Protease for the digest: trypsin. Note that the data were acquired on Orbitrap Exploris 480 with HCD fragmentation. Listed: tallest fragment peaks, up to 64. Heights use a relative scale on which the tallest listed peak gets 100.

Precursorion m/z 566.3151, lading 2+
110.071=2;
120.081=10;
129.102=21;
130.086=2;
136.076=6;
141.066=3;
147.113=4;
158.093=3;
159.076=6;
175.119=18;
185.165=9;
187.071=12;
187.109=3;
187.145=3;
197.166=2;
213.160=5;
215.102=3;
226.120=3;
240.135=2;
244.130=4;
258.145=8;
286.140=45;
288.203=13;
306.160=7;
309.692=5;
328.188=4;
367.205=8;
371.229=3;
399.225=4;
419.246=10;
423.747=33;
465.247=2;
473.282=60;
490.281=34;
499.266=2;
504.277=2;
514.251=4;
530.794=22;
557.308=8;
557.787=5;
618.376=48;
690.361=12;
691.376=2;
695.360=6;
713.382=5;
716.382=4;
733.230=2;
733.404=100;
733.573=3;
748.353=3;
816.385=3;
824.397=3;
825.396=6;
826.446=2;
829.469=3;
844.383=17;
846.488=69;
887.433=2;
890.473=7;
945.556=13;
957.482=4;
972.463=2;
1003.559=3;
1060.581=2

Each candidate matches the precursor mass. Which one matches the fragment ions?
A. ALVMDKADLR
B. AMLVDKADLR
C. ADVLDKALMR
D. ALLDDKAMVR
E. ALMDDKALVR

Choose C, ADVLDKALMR. Ion matches (b and y): 4 for A, 4 for B, 19 for C, 3 for D and 3 for E.

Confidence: 99%
Fragment assignments:
y1-NH3: 158.093
a2: 159.076
y1: 175.119
int(VL-CO): 185.165
b2: 187.071
int(DV-CO): 187.109
int(VL): 213.160
int(DV): 215.102
int(DK): 244.130
a3: 258.145
b3: 286.140
y2: 306.160
y5^2: 309.692
int(DVL): 328.188
y6^2: 367.205
a4: 371.229
b4: 399.225
y3: 419.246
y7^2: 423.747
y8^2: 473.282
y4: 490.281
b5: 514.251
y9^2: 530.794
prec-H2O^2: 557.308
y5: 618.376
b7: 713.382
y6-NH3: 716.382
y6: 733.404
y7: 846.488
y8: 945.556
y9: 1060.581